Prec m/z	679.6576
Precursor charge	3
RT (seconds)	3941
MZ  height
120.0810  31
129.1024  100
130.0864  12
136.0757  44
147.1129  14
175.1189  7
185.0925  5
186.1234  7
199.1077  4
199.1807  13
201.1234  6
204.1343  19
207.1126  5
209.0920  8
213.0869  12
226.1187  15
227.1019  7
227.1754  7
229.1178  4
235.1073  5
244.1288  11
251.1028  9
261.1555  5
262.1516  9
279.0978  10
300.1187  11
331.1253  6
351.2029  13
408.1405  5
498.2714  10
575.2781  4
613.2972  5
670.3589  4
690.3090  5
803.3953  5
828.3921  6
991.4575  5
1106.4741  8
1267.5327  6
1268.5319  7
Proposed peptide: KDPDSFKIDYSQDFFGK
Match probability: 0.98
PTMs: none; Calculated monoisotopic mass: 2035.9527 Da; Precursor error: -0.9 ppm; Explained intensity: 82%; Bonds covered: 10 of 16; Order taken from the database: K1-D2, P3-F6, K7-I8, S11-Q12
Peak labels:
mz,ion
120.08,imm(F)
129.10,y1-H2O
130.09,y1-NH3
136.08,imm(Y)
147.11,y1
185.09,internal DP-CO
186.12,y2-H2O
201.12,internal ID-CO
204.13,y2
207.11,internal SF-CO
213.09,internal DP
226.12,b2-H2O
227.10,b2-NH3
229.12,internal ID
235.11,internal SF
244.13,b2
251.10,internal YS
279.10,internal DY
300.12,internal PDS
331.13,internal SQD
351.20,y3
498.27,y4
613.30,y5
690.31,b6
828.39,y7
991.46,y8
1106.47,y9

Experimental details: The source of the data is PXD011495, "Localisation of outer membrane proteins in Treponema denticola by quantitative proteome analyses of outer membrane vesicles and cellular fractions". The sample comes from Treponema denticola ATCC 35405. Experimental condition: strain: ATCC 35405. Digest: trypsin. Instrument used: Q Exactive.